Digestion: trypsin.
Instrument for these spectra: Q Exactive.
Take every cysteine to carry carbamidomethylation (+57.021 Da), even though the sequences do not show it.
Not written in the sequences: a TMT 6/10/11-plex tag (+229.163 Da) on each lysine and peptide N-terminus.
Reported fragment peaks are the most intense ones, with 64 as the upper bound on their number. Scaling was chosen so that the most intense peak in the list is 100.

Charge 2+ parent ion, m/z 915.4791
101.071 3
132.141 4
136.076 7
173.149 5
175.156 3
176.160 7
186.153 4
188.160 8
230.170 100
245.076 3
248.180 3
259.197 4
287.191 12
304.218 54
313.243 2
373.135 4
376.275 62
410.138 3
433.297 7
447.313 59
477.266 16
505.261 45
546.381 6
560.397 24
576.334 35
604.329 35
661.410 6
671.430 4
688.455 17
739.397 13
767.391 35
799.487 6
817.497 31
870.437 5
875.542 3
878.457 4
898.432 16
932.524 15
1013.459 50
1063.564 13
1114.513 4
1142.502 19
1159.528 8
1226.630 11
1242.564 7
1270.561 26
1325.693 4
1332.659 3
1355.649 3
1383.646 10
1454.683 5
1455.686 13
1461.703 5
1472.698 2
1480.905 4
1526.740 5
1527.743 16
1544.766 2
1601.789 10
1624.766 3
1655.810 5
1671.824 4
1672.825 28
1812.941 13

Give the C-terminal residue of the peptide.
Lysine [K].

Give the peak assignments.
376.275 y1+ | 447.313 y2+ | 560.397 y3+ | 688.455 y4+ | 817.497 y5+ | 932.524 y6+ | 1063.564 y7+ | 1226.630 y8+ | 1325.693 y9+ | 287.191 b1+ | 505.261 b2+ | 604.329 b3+ | 767.391 b4+ | 898.432 b5+ | 1013.459 b6+ | 1142.502 b7+ | 1270.561 b8+ | 1383.646 b9+ | 1454.683 b10+ | 671.430 y4-NH3+ | 799.487 y5-H2O+ | 1526.740 y10-NH3+ | 259.197 a1+ | 477.266 a2+ | 576.334 a3+ | 739.397 a4+ | 870.437 a5+ | 1114.513 a7+ | 1242.564 a8+ | 1355.649 a9+ | 245.076 int. DE | 373.135 int. DEQ | 410.138 int. YMD | 101.071 imm(Q) | 136.076 imm(Y) | 230.170 whole tag

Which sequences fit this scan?
#1 GW(diox)VYMDEQIAK - high

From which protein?
Protein DltD (dltD, A0A6G4N437), residues 366 to 376 (other genes whose proteins hold it: 2).

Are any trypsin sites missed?
None.